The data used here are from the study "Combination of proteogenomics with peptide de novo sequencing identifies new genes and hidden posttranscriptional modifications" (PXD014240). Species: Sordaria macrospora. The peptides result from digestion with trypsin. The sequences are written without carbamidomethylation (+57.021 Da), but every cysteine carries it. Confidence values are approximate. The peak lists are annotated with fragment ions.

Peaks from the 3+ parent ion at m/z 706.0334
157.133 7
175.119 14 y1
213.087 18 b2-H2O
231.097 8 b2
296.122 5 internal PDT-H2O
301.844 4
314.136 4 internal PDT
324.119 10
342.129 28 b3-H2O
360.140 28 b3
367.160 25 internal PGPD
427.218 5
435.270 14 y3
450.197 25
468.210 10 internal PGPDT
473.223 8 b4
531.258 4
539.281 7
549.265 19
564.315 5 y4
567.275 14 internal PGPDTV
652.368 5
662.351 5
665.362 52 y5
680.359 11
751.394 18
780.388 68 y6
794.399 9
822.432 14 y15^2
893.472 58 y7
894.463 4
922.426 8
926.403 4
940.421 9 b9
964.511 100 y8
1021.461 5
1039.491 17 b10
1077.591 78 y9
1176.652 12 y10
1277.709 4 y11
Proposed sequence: ETEIPGPDTVIAIDTEFIR
Confidence: 99%
Close rivals: none
Modified residues: none
Molecular formula: C94H150N22O33
Monoisotopic mass: 2115.0736 Da
Observed mass: 2115.078 Da